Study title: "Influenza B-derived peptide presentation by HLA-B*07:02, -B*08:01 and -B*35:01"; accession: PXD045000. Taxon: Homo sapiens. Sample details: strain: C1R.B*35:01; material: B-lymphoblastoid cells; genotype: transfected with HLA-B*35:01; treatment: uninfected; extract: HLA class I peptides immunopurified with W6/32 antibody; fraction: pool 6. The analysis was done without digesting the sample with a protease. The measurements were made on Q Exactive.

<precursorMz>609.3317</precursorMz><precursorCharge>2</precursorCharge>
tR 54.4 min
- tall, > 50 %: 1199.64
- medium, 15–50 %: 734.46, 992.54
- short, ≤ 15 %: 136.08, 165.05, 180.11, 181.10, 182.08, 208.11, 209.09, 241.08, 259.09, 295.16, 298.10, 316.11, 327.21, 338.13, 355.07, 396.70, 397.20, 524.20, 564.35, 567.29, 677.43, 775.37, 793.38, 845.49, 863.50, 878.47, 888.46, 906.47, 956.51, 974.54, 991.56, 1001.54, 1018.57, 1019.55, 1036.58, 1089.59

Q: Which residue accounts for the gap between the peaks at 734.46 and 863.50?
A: The distance between the peaks is 129.04, which fits the residue mass of glutamate (E), 129.04.

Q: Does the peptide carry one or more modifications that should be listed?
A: No modification to report.

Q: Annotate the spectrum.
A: 992.54: y8, 734.46: y6, 793.38: b7-NH3, 906.47: b8-NH3, 1019.55: b9-NH3, 863.50: y7, 182.08: y1, 1036.58: b9, 208.11: b2-H2O, 209.09: b2-NH3, 974.54: y8-H2O, 564.35: y4, 338.13: b3-NH3, 136.08: imm(Y), 1018.57: b9-H2O, 677.43: y5, 845.49: y7-H2O, 295.16: y2, 397.20: b7-NH3²⁺, 259.09: internal EE, 1089.59: y9, 241.08: internal EE-H2O, 327.21: internal GLR, 396.70: b7-H2O²⁺, 524.20: b5-NH3, 316.11: internal EEG, 298.10: internal EEG-H2O

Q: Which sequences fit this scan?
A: QPEEGLRLLY (confidence 99%)

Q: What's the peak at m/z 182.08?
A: That's y1 at m/z 182.08, in other words the last residue (Y), charge 1+.